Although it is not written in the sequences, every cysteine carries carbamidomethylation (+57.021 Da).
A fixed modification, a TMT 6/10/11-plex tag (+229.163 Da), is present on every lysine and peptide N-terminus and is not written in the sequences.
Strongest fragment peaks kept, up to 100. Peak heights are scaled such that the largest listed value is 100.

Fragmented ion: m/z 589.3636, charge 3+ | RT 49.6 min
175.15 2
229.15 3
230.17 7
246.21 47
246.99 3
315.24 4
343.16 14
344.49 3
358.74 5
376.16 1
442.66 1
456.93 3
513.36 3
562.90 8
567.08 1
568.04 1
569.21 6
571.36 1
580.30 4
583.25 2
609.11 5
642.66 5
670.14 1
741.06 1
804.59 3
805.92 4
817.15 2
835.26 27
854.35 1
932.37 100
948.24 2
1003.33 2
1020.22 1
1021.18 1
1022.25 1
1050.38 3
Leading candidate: KEPVLVCPPLR
Reliability: 90%
Mods: only the fixed ones; Theoretical neutral mass: 1765.0690 Da; Error: -0.0 ppm; Share of listed intensity explained: 6%; Cleavages seen: 4 of 10; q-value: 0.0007; Organism: Mus musculus
Assignments: 358.74 b2++; 456.93 b4++; 513.36 b5++; 562.90 b6++

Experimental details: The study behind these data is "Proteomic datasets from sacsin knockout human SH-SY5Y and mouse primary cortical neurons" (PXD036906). Species: Mus musculus. Lysates acetone precipitated, reduced, alkylated, trypsin digested, TMT labelled and mixed, high pH reversed-phase fractionated into 24 concatenated fractions; nanoLC C18 on Orbitrap Fusion Lumos in SPS-MS3 mode. Cleavage enzyme: trypsin. Peptides were fragmented with CID. Fragment tolerance: 0.5 m/z.